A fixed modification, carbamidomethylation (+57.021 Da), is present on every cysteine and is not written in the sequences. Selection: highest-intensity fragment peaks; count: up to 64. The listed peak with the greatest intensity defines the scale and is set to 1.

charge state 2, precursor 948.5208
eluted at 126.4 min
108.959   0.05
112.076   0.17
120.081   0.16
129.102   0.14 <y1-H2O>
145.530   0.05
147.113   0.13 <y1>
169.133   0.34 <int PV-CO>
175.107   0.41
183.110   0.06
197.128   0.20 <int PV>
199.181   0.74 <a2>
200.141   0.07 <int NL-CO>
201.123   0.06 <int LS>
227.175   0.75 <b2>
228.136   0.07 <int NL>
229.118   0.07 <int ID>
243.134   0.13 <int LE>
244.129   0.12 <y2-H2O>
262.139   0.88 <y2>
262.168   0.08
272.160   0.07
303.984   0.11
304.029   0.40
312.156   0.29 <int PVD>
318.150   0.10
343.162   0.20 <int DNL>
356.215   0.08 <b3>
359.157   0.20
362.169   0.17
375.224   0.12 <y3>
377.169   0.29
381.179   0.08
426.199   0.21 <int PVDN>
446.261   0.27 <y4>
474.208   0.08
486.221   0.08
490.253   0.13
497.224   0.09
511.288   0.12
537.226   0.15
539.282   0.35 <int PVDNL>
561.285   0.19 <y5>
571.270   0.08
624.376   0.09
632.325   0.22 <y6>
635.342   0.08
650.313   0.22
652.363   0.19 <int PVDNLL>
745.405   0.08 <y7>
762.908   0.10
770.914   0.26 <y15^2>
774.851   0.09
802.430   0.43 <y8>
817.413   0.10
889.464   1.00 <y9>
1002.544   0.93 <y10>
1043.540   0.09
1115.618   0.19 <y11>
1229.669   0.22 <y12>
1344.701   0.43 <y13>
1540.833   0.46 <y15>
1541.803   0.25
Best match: ILEPVDNLLSGLADAIDK (secure, 99%)
Mods: none
Elemental formula: C84H142N20O29
Theoretical neutral mass: 1895.0252 Da
Error: +1.0 ppm
Observed mass: 1895.027 Da
Order not shown by the fragments: P4-V5

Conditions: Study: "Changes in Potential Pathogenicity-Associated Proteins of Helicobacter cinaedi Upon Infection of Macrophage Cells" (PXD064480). The sample originates from Helicobacter cinaedi CCUG 18818 = ATCC BAA-847. Recorded for this sample: strain: ATCC BAA-847. Digestion: trypsin. The instrument in this experiment was Q Exactive HF.